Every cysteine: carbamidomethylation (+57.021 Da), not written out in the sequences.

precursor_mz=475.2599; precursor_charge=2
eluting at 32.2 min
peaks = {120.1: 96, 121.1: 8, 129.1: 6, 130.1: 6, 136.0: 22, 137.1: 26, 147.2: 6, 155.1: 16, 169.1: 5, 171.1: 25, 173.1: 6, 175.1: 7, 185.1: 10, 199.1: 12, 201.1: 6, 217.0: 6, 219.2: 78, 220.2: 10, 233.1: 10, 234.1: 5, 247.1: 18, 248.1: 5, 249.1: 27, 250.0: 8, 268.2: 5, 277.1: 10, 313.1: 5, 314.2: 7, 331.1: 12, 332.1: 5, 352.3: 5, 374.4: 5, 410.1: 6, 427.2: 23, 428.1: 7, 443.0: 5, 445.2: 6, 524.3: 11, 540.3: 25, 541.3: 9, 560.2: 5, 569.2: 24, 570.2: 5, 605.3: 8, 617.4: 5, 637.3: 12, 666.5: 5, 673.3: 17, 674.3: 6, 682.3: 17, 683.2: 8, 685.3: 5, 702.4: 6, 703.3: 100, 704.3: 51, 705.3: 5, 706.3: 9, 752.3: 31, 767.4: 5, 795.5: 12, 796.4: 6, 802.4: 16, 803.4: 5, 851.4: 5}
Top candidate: FVYINQR[Label:13C(6)15N(4)]
Match confidence: 99%
Other possibilities: none
Elemental formula: C38[13C]6H66N8[15N]4O11 | Calculated mass: 948.5057 Da | Precursor error: -0.4 ppm | Matched intensity: 42% | Source protein: Putative guanine nucleotide-exchange factor SED4 (SED4, P25365) | Residues: 130-136 | Species: Saccharomyces cerevisiae | Observed mass: 948.505 Da
Matched peaks: {"immonium Y": 136.0, "y1": 185.1, "a2": 219.2, "b2": 247.1, "y2": 313.1, "y5(2+)": 352.3, "y3": 427.2, "y3 13C": 428.1, "y4": 540.3, "y4 13C": 541.3, "b5": 637.3, "y5-H2O": 685.3, "y5": 703.3, "y5 13C": 704.3, "y6": 802.4, "y6 13C": 803.4}

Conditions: Organism: Saccharomyces cerevisiae. The digesting enzyme was trypsin. The instrument in this experiment was Orbitrap Fusion; ions were fragmented by HCD. Fragments were measured at unit resolution, so match them within 0.5 m/z.